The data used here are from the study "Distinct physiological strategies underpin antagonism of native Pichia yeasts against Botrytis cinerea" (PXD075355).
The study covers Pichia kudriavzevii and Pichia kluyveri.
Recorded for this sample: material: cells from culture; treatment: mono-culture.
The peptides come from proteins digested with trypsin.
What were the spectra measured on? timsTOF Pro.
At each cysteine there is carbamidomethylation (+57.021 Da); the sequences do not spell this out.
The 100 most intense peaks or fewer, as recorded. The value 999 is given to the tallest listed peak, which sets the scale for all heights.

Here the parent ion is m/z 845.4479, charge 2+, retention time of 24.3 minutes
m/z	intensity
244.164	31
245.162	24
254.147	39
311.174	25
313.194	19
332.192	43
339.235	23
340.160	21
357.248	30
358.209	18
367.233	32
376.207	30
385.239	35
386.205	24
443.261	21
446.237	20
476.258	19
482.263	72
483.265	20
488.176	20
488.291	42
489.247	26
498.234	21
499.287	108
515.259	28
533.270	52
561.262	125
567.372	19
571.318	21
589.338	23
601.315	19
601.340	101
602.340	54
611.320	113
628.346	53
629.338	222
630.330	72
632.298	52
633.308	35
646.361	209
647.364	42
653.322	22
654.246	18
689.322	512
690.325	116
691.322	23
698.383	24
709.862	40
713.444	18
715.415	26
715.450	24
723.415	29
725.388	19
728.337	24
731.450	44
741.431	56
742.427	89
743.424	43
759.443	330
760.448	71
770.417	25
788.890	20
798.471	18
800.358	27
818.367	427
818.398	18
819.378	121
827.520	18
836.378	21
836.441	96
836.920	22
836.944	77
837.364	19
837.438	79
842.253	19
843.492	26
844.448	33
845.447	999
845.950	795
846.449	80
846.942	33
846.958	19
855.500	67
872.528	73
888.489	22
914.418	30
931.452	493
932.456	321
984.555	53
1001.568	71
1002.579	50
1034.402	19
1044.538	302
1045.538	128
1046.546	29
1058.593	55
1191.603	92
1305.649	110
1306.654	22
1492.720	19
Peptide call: LGTINFILEGADNQGK - 99%
Elemental formula: C74H120N20O25; Precursor error: +4.7 ppm; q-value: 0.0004; Measured neutral mass: 1688.881 Da
Labelled peaks:
a3	244.164
b3-H2O	254.147
y3	332.192
a4	357.248
b4-H2O	367.233
b4	385.239
internal GTIN	386.205
y4	446.237
b5-NH3	482.263
b5-NH3 13C	483.265
internal INFI	488.291
b5	499.287
y5	561.262
b6-H2O	628.346
b6-NH3	629.338
y6	632.298
b6	646.361
b6 13C	647.364
y12(2+)	653.322
y7	689.322
y7 13C	690.325
y7 13C2	691.322
y13(2+)	709.862
a7	731.450
b7-H2O	741.431
b7-NH3	742.427
b7-NH3 13C	743.424
b7	759.443
b7 13C	760.448
y15(2+)	788.890
y8-H2O	800.358
y8	818.367
precursor-H2O(2+)	836.441
precursor-NH3(2+)	836.920
precursor-H2O(2+) 13C	836.944
precursor-H2O(2+) 13C2	837.438
precursor(2+)	845.447
precursor(2+) 13C	845.950
precursor(2+) 13C2	846.449
precursor(2+) 13C3	846.958
b8-NH3	855.500
b8	872.528
y9-NH3	914.418
y9	931.452
y9 13C	932.456
b9-NH3	984.555
b9	1001.568
b9 13C	1002.579
y10	1044.538
y10 13C	1045.538
y10 13C2	1046.546
b10	1058.593
y11	1191.603
y12	1305.649
y12 13C	1306.654